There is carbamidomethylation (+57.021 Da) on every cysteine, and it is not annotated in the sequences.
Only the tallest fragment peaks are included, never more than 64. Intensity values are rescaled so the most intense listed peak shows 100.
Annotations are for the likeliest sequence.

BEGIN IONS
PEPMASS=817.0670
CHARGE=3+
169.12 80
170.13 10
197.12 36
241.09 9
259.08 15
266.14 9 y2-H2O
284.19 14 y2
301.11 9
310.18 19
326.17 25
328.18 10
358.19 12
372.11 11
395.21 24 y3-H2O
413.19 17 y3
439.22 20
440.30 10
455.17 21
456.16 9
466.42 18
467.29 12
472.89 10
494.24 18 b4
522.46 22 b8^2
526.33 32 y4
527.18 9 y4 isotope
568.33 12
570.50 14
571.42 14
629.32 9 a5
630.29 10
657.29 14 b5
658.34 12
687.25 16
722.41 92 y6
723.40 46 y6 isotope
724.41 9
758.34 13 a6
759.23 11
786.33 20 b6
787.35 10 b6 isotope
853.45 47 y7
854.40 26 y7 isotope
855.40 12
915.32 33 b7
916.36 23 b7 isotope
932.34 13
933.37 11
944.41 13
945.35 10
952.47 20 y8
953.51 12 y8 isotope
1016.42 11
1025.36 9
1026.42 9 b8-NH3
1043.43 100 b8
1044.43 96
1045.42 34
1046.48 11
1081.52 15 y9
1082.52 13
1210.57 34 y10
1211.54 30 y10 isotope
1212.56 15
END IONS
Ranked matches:
1. VWAHYEEQPVEEVMPVLEEK[Label:13C(6)15N(2)], probability 99%
Mods: a heavy SILAC label on K20 | Chemical formula: C105[13C]6H165N23[15N]2O35S | Theoretical neutral mass: 2448.1763 Da | Precursor error: +1.2 ppm | Protein match: Staphylococcal nuclease domain-containing protein 1 (SND1, Q7KZF4) | Organism: Homo sapiens | Residues whose order the peaks leave open: V1-H4, P9-V10, P15-V16, E19-K20

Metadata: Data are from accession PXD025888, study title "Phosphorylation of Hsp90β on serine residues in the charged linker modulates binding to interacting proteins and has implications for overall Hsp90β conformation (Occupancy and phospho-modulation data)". The analysed material came from Homo sapiens. Acquisition instrument: Orbitrap Fusion. Fragment masses are of low resolution, good to about 0.5 m/z.